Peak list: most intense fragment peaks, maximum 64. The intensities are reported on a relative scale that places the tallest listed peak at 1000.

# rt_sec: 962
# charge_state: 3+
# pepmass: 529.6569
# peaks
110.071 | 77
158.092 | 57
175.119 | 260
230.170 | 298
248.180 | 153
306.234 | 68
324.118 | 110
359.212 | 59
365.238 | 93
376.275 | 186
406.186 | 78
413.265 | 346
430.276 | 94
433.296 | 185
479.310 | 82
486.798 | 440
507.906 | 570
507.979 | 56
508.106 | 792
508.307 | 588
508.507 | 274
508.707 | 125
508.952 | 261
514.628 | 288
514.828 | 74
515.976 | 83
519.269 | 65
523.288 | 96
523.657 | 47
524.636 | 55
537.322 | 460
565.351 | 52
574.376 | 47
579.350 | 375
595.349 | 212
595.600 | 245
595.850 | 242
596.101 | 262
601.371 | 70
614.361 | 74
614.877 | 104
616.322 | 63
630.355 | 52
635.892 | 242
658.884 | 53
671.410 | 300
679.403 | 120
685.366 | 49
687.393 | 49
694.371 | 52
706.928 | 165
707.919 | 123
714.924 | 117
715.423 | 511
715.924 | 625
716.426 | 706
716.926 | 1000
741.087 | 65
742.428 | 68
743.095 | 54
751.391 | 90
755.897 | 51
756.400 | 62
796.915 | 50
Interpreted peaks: 175.119 y1 +R | 430.276 y4 +IAA | 630.355 y6 +AE | 614.877 y9 2+ +QLK[TMT6plex] | 359.212 b1 +[TMT6plex]-E | 479.310 b4 2+ +QLK[TMT6plex] | 514.828 b5 2+ +A | 579.350 b6 2+ +E | 635.892 b7 2+ +I | 671.410 b8 2+ +A | 706.928 b9 2+ +A | 158.092 y1-NH3 | 523.657 p-H2O 3+ | 230.170 cleaved tag
Proposed sequence: [TMT6plex]-EQLK[TMT6plex]AEIAAR
Match probability: 90%
PTMs: a TMT 6/10/11-plex tag on the N-terminus and a TMT 6/10/11-plex tag on K4
Chemical formula: C64[13C]8H125N17[15N]2O20
Calculated mass: 1585.9557 Da
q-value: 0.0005
Source protein: C-1-tetrahydrofolate synthase, cytoplasmic (CTHT_0045900, G0S9H4)
Protein positions: 151-160
Taxon: Chaetomium thermophilum
Observed mass: 1585.949 Da
Order taken from the database: Q2-K4

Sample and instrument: Sample species: Thermochaetoides thermophila. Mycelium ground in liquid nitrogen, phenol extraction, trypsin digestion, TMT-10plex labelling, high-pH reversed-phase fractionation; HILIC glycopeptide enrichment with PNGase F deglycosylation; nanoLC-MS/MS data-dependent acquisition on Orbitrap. Sample conditions: strain: CGMCC 3.17990; material: mycelium; medium: CCM medium; time: 3 days growth; temperature: 30, 50 and 55 °C mixed in one TMT set; fraction: 7. The protein sample was treated with trypsin for digestion. Setup: Q Exactive Plus, HCD.